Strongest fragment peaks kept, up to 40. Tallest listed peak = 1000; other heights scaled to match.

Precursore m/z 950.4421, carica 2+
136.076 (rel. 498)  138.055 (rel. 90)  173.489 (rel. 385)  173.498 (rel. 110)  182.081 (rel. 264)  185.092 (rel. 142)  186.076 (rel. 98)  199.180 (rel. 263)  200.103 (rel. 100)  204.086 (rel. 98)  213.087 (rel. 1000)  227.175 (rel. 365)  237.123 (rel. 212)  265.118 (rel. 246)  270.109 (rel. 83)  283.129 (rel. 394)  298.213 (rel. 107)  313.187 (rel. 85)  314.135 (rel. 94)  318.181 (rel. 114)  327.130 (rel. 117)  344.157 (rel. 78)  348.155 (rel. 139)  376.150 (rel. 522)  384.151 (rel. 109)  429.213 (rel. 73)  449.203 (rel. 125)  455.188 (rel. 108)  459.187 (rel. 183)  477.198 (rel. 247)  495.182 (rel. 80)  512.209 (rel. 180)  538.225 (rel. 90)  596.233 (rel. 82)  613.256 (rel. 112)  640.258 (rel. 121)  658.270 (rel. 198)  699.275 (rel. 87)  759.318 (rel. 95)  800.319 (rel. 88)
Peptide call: ILAQGFGPDNQTPDYTY
ID confidence: 0.90
Theoretical neutral mass: 1898.8687 Da
Observed mass: 1898.870 Da
Termini: one end was not made by the enzyme
Order taken from the database: Q4-Q11, P13-Y15
Fragment assignments:
| m/z | ion |
|---|---|
| 136.08 | immonium Y |
| 182.08 | y1 |
| 199.18 | a2 |
| 227.18 | b2 |
| 265.12 | y2-H2O |
| 270.11 | internal-GPD |
| 283.13 | y2 |
| 298.21 | b3 |
| 313.19 | internal-LAQ |
| 314.14 | internal-TPD |
| 327.13 | internal-PDN |
| 344.16 | internal-NQT |
| 376.15 | internal-PDY |
| 384.15 | internal-GPDN |
| 455.19 | internal-PDNQ |
| 459.19 | internal-DNQT |
| 477.20 | internal-TPDY |
| 640.26 | y5-H2O |
| 658.27 | y5 |
| 759.32 | y6 |

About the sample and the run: Protein cleavage by trypsin. MS/MS on Orbitrap Fusion, fragmentation by HCD.